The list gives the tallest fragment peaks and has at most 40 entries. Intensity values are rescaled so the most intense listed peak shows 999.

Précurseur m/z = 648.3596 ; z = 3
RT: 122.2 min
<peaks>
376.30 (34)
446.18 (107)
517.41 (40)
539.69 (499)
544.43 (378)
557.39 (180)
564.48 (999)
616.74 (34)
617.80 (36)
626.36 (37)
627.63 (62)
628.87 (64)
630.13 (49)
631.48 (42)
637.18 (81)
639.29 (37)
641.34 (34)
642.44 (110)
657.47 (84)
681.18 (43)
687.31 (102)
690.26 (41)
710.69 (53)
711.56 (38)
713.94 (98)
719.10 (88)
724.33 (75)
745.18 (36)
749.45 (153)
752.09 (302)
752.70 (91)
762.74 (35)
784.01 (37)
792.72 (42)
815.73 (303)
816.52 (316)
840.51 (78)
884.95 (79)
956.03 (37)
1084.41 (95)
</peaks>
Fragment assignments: 446.18 is y4+, 517.41 is y5+, 815.73 is y8+, 564.48 is b11++, 628.87 is b12++, 657.47 is b13++, 713.94 is b14++, 749.45 is b15++, 884.95 is b18++, 557.39 is y11-H2O++, 784.01 is b16-H2O++, 840.51 is b17-H2O++, 687.31 is y7+ or y15++, 642.44 is parent-H2O+++
Hits:
1. [TMT6plex]-ALGVGGAGC[Carbamidomethyl]GVQGLASLAR (90%)
Calculated monoisotopic mass: 1942.0621 Da
Precursor error: -2.6 ppm
Share of listed intensity explained: 48%
Cleavages seen: 6 of 18
Source protein: F-box only protein 41 (FBXO41, Q8TF61)
Position in protein: 747-765
Protein's organism: Homo sapiens

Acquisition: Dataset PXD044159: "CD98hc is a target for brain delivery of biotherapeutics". The sample is from Homo sapiens. Digestion: trypsin. Fragmentation: CID; instrument: Orbitrap Fusion. Fragment tolerance: 0.5 m/z.